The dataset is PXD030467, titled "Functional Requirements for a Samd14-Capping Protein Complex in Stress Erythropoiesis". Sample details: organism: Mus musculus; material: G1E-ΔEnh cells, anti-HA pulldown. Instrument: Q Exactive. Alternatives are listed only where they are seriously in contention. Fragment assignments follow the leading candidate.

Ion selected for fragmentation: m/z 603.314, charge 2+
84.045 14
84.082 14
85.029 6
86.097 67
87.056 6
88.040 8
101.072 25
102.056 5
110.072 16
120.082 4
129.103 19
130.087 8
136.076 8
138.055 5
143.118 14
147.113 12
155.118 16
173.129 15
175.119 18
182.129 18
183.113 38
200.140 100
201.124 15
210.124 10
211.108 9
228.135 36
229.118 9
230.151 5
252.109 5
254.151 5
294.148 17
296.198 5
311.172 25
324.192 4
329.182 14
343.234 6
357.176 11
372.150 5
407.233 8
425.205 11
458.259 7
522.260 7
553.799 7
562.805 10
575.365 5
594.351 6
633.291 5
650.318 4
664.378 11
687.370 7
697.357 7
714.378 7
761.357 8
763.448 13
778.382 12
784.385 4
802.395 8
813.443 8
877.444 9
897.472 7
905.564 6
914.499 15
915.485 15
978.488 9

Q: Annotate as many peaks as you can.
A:
m/z 84.045: immonium Q-NH3
m/z 84.082: immonium K-NH3
m/z 86.097: immonium L/I
m/z 87.056: a1
m/z 88.040: immonium D
m/z 101.072: immonium Q
m/z 129.103: y1-H2O
m/z 130.087: y1-NH3
m/z 147.113: y1
m/z 173.129: int(TV-CO)
m/z 183.113: int(TV-H2O)
m/z 200.140: a2
m/z 201.124: int(TV)
m/z 210.124: b2-H2O
m/z 211.108: b2-NH3
m/z 228.135: b2
m/z 229.118: int(DI)
m/z 230.151: y2-CH4SO
m/z 294.148: y2
m/z 311.172: b3-H2O
m/z 329.182: b3
m/z 343.234: y3-CH4SO
m/z 357.176: int(QDI)
m/z 372.150: int(QQD)
m/z 407.233: y3
m/z 458.259: y4-CH4SO
m/z 522.260: y4
m/z 633.291: y5-NH3
m/z 650.318: y5
m/z 714.378: y6-CH4SO
m/z 761.357: y6-NH3
m/z 778.382: y6
m/z 813.443: y7-CH4SO
m/z 877.444: y7
m/z 914.499: y8-CH4SO
m/z 978.488: y8

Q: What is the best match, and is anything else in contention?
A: NLTVQQDIM[Oxidation]K (prob. 99%)

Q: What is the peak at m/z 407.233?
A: m/z 407.233 is labelled y3, which refers to the last 3 residues (IMK), charge 1+.

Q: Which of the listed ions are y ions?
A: y1, y2, y3, y4, y5, y6, y7 and y8.

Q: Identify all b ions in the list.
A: b2 and b3.

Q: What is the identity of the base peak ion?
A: The peak at m/z 200.140 is the ion a2, which here means the first 2 residues (NL), charge 1+, minus CO.